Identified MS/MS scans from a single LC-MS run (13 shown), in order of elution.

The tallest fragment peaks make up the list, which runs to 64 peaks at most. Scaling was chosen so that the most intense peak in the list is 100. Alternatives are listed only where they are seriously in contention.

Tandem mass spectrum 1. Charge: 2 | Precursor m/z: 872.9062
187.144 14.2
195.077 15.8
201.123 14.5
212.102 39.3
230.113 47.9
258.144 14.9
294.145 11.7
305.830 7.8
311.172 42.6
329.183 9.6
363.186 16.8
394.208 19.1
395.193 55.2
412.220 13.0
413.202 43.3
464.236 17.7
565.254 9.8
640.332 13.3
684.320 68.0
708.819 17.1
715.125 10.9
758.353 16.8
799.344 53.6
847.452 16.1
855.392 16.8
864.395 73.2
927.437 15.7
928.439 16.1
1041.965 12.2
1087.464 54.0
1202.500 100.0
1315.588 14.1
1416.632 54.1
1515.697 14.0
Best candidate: QTVTIDC[Carbamidomethyl]KDGYTSEK
Chance of being right: 99%
Annotation: 201.123 (int TV) | 212.102 (b2-H2O) | 230.113 (b2) | 258.144 (y2-H2O) | 311.172 (b3-H2O) | 329.183 (b3) | 363.186 (y3) | 412.220 (b4-H2O) | 413.202 (b4-NH3) | 464.236 (y4) | 640.332 (b6-H2O) | 684.320 (y6) | 708.819 (y12^2) | 758.353 (y13^2) | 799.344 (y7) | 864.395 (parent-NH3^2) | 927.437 (y8) | 928.439 (y8 M+1) | 1087.464 (y9) | 1202.500 (y10) | 1315.588 (y11) | 1416.632 (y12) | 1515.697 (y13)

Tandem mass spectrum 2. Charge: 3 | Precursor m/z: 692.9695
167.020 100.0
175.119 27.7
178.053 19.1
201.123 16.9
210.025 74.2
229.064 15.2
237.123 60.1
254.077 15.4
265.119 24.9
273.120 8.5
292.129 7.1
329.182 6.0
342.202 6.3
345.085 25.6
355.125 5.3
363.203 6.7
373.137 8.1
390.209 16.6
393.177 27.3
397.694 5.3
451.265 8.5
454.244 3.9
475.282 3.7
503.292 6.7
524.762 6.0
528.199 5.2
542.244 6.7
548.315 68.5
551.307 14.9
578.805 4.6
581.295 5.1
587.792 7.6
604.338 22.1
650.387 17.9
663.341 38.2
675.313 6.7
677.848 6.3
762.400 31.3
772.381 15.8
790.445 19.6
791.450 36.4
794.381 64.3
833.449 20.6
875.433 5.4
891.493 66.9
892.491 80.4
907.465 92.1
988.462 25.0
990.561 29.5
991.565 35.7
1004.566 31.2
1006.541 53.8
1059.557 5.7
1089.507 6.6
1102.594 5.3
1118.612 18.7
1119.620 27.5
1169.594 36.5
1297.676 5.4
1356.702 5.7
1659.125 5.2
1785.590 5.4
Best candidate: DSC[Carbamidomethyl]TGDSGGAYVLMDGSTKR
Chance of being right: 90%
Annotation: 175.119 (y1) | 273.120 (int SGGA) | 292.129 (int GAY) | 345.085 (b3-H2O) | 397.694 (y7^2) | 548.315 (y5) | 663.341 (y6) | 677.848 (y13^2) | 794.381 (y7) | 907.465 (y8) | 1006.541 (y9) | 1169.594 (y10)
Another precursor seems to contribute: TYQVTSVTITNR, charge 2, m/z 691.87; its peaks: 265.119 (b2) | 390.209 (y3) | 393.177 (b3) | 503.292 (y4) | 604.338 (y5) | 790.445 (y7) | 891.493 (y8) | 990.561 (y9) | 1118.612 (y10)

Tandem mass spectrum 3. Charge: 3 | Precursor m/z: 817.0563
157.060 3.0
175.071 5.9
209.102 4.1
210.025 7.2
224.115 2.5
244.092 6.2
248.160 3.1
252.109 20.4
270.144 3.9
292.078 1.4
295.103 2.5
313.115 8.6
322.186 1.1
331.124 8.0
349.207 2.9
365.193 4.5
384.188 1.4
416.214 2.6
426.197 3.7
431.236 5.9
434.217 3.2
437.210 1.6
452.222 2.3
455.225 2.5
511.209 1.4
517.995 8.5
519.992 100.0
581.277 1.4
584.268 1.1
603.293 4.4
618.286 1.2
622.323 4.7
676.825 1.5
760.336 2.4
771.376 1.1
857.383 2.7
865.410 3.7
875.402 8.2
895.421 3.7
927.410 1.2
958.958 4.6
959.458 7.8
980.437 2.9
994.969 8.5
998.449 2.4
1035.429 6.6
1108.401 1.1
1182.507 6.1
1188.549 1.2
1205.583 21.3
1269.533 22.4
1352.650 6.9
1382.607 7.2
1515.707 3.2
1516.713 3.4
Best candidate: SSSSIAGATTAYFPKDQDC[Carbamidomethyl]LTTK
Chance of being right: 90%
Annotation: 157.060 (b2-H2O) | 175.071 (b2) | 244.092 (b3-H2O) | 248.160 (y2) | 331.124 (b4-H2O) | 349.207 (y3) | 584.268 (int PKDQD) | 603.293 (y10^2) | 622.323 (y5) | 676.825 (y11^2) | 865.410 (y7) | 958.958 (y17^2) | 959.458 (y17^2 M+1) | 980.437 (y8) | 1188.549 (y10-NH3) | 1205.583 (y10) | 1352.650 (y11) | 1515.707 (y12) | 1516.713 (y12 M+1)

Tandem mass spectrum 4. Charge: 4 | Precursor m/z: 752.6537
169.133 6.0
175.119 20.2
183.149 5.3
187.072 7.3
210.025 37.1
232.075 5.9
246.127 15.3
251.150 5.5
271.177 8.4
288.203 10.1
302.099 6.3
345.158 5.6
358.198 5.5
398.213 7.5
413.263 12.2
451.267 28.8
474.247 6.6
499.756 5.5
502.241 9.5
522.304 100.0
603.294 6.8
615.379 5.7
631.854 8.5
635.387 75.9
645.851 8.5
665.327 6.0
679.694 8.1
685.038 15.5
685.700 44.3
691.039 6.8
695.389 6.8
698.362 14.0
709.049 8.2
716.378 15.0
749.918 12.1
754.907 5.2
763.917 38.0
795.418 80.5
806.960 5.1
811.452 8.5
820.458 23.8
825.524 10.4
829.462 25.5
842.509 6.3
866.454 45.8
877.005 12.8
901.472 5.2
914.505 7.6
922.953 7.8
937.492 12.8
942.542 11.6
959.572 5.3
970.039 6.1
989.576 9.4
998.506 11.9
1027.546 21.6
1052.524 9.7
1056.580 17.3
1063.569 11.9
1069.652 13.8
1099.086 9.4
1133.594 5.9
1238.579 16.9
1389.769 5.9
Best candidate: QGPVHTILLNPHVHLIGEDAAC[Carbamidomethyl]IAYIR
Chance of being right: 90%
Annotation: 175.119 (y1) | 187.072 (int GE) | 232.075 (int AC[Carbamidomethyl]) | 251.150 (int HL) | 271.177 (y2-NH3) | 288.203 (y2) | 302.099 (int GED) | 345.158 (int AC[Carbamidomethyl]I) | 358.198 (b7-H2O^2) | 398.213 (y6^2) | 451.267 (y3) | 502.241 (b5-NH3) | 522.304 (y4) | 603.294 (b6-NH3) | 635.387 (y5) | 645.851 (b12-NH3^2) | 691.039 (b19^3) | 695.389 (b13-NH3^2) | 716.378 (b7-NH3) | 763.917 (b14-NH3^2) | 795.418 (y6) | 820.458 (b15-NH3^2) | 829.462 (b8-NH3) | 866.454 (y7) | 877.005 (b16-NH3^2) | 937.492 (y8) | 942.542 (b9-NH3) | 959.572 (b9) | 970.039 (b18-NH3^2) | 1027.546 (b19-NH3^2) | 1052.524 (y9) | 1056.580 (b10-NH3) | 1238.579 (y11) | 1389.769 (b13-NH3)

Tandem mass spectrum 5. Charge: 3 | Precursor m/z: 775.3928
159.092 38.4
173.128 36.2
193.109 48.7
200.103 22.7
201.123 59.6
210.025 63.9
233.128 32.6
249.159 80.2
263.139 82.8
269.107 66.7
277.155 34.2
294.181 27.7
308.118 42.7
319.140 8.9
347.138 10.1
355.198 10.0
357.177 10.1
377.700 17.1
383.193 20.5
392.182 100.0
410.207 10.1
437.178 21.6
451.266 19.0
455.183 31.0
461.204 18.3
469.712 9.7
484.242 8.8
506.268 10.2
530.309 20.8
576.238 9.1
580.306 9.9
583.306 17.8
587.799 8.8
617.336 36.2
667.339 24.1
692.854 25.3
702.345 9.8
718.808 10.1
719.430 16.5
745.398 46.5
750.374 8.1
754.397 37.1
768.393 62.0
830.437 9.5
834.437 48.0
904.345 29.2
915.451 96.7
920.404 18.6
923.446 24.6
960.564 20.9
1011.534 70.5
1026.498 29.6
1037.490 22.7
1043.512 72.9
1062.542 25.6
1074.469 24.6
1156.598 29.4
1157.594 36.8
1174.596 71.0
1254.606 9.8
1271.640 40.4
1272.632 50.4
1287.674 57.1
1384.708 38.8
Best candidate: HMWPGDLTVIYGSLHNLNTR
Chance of being right: 90%
Annotation: 159.092 (imm(W)) | 269.107 (b2) | 377.700 (y6^2) | 383.193 (int PGDL) | 437.178 (b3-H2O) | 455.183 (b3) | 469.712 (b8^2) | 484.242 (int PGDLT) | 506.268 (y9^2) | 583.306 (int PGDLTV) | 587.799 (y10^2) | 617.336 (y5) | 754.397 (y6) | 920.404 (b8-H2O) | 1011.534 (y9) | 1037.490 (b9) | 1156.598 (y10-H2O) | 1157.594 (y10-H2O M+1) | 1174.596 (y10) | 1287.674 (y11)

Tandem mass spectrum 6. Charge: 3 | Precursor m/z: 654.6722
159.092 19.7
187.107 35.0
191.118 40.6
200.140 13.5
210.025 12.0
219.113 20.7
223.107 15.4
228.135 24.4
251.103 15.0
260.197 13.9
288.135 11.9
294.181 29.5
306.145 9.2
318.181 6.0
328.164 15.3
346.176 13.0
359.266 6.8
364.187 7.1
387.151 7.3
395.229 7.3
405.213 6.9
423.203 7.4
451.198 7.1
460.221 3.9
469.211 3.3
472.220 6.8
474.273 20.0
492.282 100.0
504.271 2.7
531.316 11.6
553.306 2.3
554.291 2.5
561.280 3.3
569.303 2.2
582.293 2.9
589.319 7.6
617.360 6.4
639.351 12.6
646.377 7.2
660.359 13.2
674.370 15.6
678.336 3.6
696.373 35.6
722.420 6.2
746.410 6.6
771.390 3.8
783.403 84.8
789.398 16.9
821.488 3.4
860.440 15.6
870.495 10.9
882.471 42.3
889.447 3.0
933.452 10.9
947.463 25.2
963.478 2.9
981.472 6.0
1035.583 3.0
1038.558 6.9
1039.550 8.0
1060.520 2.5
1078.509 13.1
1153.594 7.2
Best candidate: AFSYINLDGVVSGFPTFK
Chance of being right: 99%
Annotation: 187.107 (int VS) | 191.118 (a2) | 200.140 (int IN-CO) | 219.113 (b2) | 223.107 (int SY-CO) | 228.135 (int IN) | 251.103 (int SY) | 288.135 (b3-H2O) | 294.181 (y2) | 306.145 (b3) | 328.164 (int FPT-H2O) | 346.176 (int FPT) | 364.187 (int SYI) | 395.229 (y3) | 451.198 (b4-H2O) | 469.211 (b4) | 474.273 (y4-H2O) | 492.282 (y4) | 582.293 (b5) | 639.351 (y5) | 696.373 (y6) | 783.403 (y7) | 882.471 (y8) | 981.472 (b9) | 1038.558 (y10) | 1153.594 (y11)

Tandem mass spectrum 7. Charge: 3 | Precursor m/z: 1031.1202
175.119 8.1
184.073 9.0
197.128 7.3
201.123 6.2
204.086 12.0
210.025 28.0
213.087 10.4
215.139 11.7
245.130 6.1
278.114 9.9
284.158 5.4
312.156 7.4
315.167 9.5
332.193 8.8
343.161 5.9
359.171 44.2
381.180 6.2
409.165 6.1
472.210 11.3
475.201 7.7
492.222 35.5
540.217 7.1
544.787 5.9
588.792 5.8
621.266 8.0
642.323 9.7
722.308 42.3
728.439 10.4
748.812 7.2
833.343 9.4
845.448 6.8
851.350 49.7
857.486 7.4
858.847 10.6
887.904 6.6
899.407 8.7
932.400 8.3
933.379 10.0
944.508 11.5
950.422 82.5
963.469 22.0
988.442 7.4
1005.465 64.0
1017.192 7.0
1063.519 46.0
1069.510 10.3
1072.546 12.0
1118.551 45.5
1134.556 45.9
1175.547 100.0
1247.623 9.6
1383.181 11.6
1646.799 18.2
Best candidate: ITSGYMMMTGMYYNAELAIVETEC[Carbamidomethyl]NAK
Chance of being right: 90%
Annotation: 197.128 (b2-H2O) | 201.123 (y2-NH3) | 215.139 (b2) | 278.114 (int YN) | 284.158 (b3-H2O) | 315.167 (y3-NH3) | 332.193 (y3) | 475.201 (y4-NH3) | 492.222 (y4) | 621.266 (y5) | 722.308 (y6) | 833.343 (y7-H2O) | 851.350 (y7) | 932.400 (y8-H2O) | 950.422 (y8) | 1063.519 (y9) | 1134.556 (y10) | 1247.623 (y11)

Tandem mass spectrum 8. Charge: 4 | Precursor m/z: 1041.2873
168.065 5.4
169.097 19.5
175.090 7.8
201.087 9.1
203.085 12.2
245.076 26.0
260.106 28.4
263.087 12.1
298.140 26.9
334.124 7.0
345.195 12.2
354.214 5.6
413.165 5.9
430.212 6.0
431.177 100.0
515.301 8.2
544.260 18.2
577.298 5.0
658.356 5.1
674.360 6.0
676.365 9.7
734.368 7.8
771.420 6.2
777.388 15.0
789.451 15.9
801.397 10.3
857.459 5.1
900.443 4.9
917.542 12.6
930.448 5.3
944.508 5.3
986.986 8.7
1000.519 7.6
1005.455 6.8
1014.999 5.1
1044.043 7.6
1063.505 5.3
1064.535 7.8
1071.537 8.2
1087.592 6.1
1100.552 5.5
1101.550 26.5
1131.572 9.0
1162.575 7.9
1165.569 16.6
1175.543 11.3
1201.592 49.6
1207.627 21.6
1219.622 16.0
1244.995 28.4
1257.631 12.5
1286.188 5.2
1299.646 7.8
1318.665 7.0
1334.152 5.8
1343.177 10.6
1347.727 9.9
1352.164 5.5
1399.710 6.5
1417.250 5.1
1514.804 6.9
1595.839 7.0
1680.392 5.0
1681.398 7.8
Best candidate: MAGLGLYGHYVRPHVGTYLDEAITSIKGYLDKVLPAED
Chance of being right: 90%
Annotation: 169.097 (int PA) | 175.090 (a2) | 201.087 (int EA) | 203.085 (b2) | 245.076 (y2-H2O) | 260.106 (b3) | 263.087 (y2) | 298.140 (int PAE) | 334.124 (y3) | 413.165 (y4-H2O) | 430.212 (b5) | 431.177 (y4) | 544.260 (y5) | 674.360 (y12^2) | 734.368 (b20^3) | 771.420 (y7) | 777.388 (b21^3) | 900.443 (b9) | 986.986 (b18^2) | 1063.505 (b10) | 1162.575 (b11) | 1165.569 (b21^2) | 1201.592 (y11-H2O) | 1219.622 (y11) | 1244.995 (y33^3) | 1257.631 (b23^2) | 1299.646 (b24-NH3^2) | 1318.665 (b12) | 1343.177 (b25-NH3^2) | 1347.727 (y12) | 1399.710 (b26-NH3^2)

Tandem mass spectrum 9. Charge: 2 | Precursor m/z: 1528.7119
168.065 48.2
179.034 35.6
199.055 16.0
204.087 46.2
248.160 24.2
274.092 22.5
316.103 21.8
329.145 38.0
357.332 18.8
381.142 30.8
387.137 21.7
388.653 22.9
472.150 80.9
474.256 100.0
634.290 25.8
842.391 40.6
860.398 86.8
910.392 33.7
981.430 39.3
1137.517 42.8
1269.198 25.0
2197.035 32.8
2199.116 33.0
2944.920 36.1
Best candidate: [Gln->pyro-Glu]-QAEC[Carbamidomethyl]LKFPQPAQFIYDGVAEFC[Carbamidomethyl]PETK
Chance of being right: 90%
Annotation: 248.160 (y2) | 472.150 (b4) | 474.256 (y4) | 634.290 (y5) | 842.391 (b7-H2O) | 860.398 (b7) | 910.392 (y7) | 981.430 (y8) | 1137.517 (y10) | 2197.035 (y19)

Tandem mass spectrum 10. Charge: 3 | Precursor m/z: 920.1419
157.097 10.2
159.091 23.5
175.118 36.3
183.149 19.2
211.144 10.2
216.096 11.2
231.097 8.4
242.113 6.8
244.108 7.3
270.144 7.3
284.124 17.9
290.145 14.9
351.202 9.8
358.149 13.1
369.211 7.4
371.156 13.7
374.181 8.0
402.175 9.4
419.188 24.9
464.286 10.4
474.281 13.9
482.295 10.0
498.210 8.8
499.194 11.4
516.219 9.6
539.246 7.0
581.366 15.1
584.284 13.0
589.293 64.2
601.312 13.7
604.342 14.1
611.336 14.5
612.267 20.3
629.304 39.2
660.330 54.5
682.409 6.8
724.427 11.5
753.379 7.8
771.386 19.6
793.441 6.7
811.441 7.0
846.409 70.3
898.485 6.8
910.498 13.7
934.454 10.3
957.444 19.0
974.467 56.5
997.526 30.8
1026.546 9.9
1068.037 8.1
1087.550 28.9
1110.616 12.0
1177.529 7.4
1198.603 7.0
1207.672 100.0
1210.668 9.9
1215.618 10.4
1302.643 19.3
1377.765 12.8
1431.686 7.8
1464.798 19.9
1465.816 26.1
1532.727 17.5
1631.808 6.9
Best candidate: SPGESVTLYC[Carbamidomethyl]TVSGLPLSWLHWIR
Chance of being right: 99%
Annotation: 157.097 (a2) | 159.091 (imm(W)) | 175.118 (y1) | 242.113 (b3) | 284.124 (int PGE) | 371.156 (b4) | 474.281 (y3) | 539.246 (b6-H2O) | 604.342 (y9^2) | 611.336 (y4) | 724.427 (y5) | 753.379 (b8-H2O) | 771.386 (b8) | 910.498 (y6) | 934.454 (b9) | 997.526 (y7) | 1110.616 (y8) | 1177.529 (b11-H2O) | 1207.672 (y9) | 1377.765 (y11) | 1464.798 (y12)

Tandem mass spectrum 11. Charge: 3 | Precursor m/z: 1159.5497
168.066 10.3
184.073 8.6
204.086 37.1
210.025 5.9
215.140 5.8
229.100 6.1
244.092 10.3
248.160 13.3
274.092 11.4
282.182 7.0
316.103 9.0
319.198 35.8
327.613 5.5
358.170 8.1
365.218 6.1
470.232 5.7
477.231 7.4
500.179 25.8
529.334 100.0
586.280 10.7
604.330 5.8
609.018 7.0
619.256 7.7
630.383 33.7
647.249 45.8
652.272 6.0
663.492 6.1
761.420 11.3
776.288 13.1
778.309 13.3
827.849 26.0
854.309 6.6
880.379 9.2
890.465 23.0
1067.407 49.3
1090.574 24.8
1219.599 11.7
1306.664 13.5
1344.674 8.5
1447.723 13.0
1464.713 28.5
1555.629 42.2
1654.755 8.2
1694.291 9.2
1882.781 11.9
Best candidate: C[Carbamidomethyl]IENFEQYMKNDVEVIGTSESLEMTPLATK
Chance of being right: 90%
Annotation: 244.092 (int EN) | 248.160 (y2) | 282.182 (int PLA) | 319.198 (y3) | 358.170 (int KND) | 500.179 (b4-NH3) | 529.334 (y5) | 630.383 (y6) | 647.249 (b5-NH3) | 761.420 (y7) | 776.288 (b6-NH3) | 778.309 (b12-NH3^2) | 827.849 (b13-NH3^2) | 890.465 (y8) | 1067.407 (b8-NH3) | 1090.574 (y10) | 1306.664 (y12) | 1464.713 (y14) | 1555.629 (b12-NH3) | 1882.781 (b15-NH3)

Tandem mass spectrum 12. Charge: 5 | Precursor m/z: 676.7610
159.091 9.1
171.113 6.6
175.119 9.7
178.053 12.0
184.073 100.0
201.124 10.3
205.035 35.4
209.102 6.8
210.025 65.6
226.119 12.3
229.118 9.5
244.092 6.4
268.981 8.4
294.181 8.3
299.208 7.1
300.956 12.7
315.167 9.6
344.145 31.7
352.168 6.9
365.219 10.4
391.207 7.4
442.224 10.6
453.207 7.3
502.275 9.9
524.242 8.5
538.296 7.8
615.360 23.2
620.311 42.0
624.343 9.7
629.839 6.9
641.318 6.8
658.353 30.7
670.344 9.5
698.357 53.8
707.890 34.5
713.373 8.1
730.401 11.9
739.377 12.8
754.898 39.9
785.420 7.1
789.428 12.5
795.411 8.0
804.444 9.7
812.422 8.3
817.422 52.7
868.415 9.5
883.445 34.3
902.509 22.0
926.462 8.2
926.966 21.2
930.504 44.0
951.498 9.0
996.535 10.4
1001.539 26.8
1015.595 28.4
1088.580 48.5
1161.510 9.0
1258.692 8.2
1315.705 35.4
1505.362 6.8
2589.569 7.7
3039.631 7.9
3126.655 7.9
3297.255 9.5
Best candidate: KHGSTIM[Oxidation]GAIGNAVGVIDDLVGGLSALSDLHAFK
Chance of being right: 90%
Annotation: 294.181 (y2) | 315.167 (int GGLS) | 344.145 (int IDD) | 365.219 (y3) | 453.207 (int SDLH) | 502.275 (y4) | 615.360 (y5) | 624.343 (b6) | 629.839 (y12^2) | 658.353 (y13^2) | 707.890 (y14^2) | 713.373 (y6-NH3) | 817.422 (y7) | 926.966 (b19^2) | 930.504 (y8) | 1001.539 (y9) | 1088.580 (y10) | 1258.692 (y12) | 1315.705 (y13)

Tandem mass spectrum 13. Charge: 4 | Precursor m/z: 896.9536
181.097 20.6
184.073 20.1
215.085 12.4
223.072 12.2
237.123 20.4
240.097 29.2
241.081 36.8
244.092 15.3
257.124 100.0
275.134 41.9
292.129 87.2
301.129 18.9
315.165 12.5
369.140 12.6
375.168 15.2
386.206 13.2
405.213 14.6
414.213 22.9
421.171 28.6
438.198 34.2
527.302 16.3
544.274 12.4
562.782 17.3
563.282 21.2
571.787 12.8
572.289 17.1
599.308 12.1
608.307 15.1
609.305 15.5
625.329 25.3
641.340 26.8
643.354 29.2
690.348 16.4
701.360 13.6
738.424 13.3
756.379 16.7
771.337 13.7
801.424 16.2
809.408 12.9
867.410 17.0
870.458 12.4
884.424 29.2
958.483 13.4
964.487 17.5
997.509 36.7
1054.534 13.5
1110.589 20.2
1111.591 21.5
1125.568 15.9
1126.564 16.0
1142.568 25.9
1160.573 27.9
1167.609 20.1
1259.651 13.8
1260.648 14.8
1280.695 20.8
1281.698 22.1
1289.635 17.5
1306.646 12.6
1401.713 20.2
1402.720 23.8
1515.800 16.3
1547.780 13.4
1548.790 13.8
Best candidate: EKATNVLSDTTVAAMTYAGILQDQVYHILYQQ
Chance of being right: 90%
Annotation: 257.124 (y2-H2O) | 275.134 (y2) | 292.129 (int YAG) | 315.165 (int TNV) | 375.168 (int AAMT) | 405.213 (int LYQ) | 414.213 (int YHI) | 421.171 (y3-NH3) | 438.198 (y3) | 544.274 (b5) | 571.787 (b11-H2O^2) | 572.289 (b11-NH3^2) | 625.329 (b6-H2O) | 701.360 (b14^2) | 738.424 (b7-H2O) | 801.424 (y6) | 958.483 (b9) | 964.487 (y7) | 1142.568 (b11-H2O) | 1160.573 (b11) | 1259.651 (b12) | 1260.648 (b12 M+1) | 1289.635 (y10-NH3) | 1306.646 (y10) | 1401.713 (b14) | 1402.720 (b14 M+1) | 1547.780 (y12) | 1548.790 (y12 M+1)

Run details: Organism: Salmo salar. Sample details: material: blood plasma. The digest was prepared with trypsin. MS/MS acquired on Q Exactive.